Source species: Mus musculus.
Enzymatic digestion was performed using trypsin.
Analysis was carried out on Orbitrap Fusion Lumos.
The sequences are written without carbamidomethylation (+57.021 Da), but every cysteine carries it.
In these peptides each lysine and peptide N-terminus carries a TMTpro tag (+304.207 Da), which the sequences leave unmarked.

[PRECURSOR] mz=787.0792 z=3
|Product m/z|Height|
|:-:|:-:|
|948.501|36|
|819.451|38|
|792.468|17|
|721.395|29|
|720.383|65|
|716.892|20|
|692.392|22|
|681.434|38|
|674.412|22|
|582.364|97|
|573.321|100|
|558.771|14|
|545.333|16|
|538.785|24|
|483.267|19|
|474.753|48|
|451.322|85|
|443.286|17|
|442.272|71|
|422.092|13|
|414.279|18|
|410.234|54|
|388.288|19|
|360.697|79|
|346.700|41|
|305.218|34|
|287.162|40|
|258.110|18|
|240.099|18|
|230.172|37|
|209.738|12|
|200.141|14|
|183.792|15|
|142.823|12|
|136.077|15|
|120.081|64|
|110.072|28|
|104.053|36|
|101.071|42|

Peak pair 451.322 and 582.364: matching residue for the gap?
The residue mass of methionine (M) is 131.040, which matches the gap of 131.042.

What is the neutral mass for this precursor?
2358.216 Da = 3 × (m/z − 1.00728).

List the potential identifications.
HMFVEQIDMDQVMK
Confidence: 99%
Competing matches: none

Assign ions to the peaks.
- 101.071: immonium Q
- 104.053: immonium M
- 110.072: immonium H
- 120.081: immonium F
- 240.099: internal EQ-H2O
- 258.110: internal EQ
- 287.162: b2²⁺
- 305.218: intact tag
- 360.697: b3²⁺
- 410.234: b4²⁺
- 414.279: a1
- 442.272: b1
- 451.322: y1
- 474.753: b5²⁺
- 538.785: b6²⁺
- 573.321: b2
- 582.364: y2
- 681.434: y3
- 692.392: a3
- 720.383: b3
- 792.468: y4-NH3
- 819.451: b4
- 948.501: b5